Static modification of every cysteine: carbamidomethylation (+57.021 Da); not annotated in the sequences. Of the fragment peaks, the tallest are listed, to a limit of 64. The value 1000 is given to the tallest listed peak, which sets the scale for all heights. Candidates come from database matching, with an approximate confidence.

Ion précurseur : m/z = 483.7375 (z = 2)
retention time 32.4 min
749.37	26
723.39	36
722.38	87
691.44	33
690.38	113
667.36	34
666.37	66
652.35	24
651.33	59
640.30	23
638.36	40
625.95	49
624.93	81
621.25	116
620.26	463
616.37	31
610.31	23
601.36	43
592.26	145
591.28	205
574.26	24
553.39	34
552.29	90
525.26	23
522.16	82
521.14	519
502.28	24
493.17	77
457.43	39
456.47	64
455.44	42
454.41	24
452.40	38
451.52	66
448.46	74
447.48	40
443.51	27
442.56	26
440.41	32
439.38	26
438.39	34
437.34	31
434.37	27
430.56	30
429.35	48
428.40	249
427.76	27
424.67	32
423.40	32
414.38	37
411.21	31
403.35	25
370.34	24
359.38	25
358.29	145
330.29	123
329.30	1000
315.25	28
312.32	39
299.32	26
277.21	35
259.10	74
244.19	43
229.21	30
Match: EM(+15.99)VYVPGR (prob. 99%)
Modified residues: oxidation on M2; Source protein: Phosphatidylserine decarboxylase proenzyme (psd, Q88DB9); Position in protein: 156-163; Organism: Pseudomonas putida; Neutral mass: 965.460 Da; Order taken from the database: E1-M2, P6-R8
Labelled peaks:
ion	m/z
b2-H2O	259.10
b2	277.21
y3	329.30
b3-H2O	358.29
b3-H2O isotope	359.38
y4	428.40
y4 isotope	429.35
b4-H2O	521.14
b4-H2O isotope	522.16
y5	591.28
b5-H2O	620.26
b5-H2O isotope	621.25
b5	638.36
y6	690.38
y6 isotope	691.44

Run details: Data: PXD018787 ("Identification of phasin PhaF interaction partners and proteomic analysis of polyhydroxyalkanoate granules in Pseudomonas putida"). Species: Pseudomonas putida KT2440. Sample conditions: strain: KT2440; material: PHA granules; medium: M63 nitrogen-limited minimal medium with 15 mM sodium octanoate; time: 24 hours; extract: sucrose gradient granule isolation. The digesting enzyme was trypsin. The instrument in this experiment was LTQ Orbitrap Velos; ions were fragmented by CID. Fragments were measured at unit resolution, so match them within 0.5 m/z.